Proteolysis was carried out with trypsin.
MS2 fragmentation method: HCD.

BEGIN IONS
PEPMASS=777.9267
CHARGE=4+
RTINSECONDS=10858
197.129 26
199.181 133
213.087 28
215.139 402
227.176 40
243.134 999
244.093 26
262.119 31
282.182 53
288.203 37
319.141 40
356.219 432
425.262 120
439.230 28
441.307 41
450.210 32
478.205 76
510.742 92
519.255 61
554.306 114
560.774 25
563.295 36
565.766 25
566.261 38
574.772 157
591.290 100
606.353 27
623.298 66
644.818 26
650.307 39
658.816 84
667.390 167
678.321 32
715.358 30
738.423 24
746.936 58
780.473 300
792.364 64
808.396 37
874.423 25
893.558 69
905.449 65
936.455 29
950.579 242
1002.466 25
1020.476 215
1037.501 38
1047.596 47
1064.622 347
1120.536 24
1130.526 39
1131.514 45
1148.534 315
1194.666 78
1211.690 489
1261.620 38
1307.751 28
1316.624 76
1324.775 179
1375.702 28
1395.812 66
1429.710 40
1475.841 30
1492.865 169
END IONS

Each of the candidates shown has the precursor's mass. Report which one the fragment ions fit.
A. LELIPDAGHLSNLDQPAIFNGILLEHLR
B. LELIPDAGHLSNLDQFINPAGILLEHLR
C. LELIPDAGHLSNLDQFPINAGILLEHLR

(A)
Number of matched b and y ions: 16 for A, 11 for B and 11 for C.

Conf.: very high
Ions assigned:
- LI-CO internal, 199.181
- PD internal, 213.087
- a2, 215.139
- LI internal, 227.176
- b2, 243.134
- DQ internal, 244.093
- FN internal, 262.119
- PAI internal, 282.182
- y2, 288.203
- FNG internal, 319.141
- b3, 356.219
- y3, 425.262
- PDAGH internal, 478.205
- y4, 554.306
- PDAGHL internal, 591.290
- y10++, 606.353
- y5, 667.390
- y13-NH3++, 738.423
- y13++, 746.936
- y6, 780.473
- y7, 893.558
- y8, 950.579
- y9-NH3, 1047.596
- y9, 1064.622
- y10-NH3, 1194.666
- y10, 1211.690
- y11-NH3, 1307.751
- y11, 1324.775
- y12, 1395.812
- y13-NH3, 1475.841
- y13, 1492.865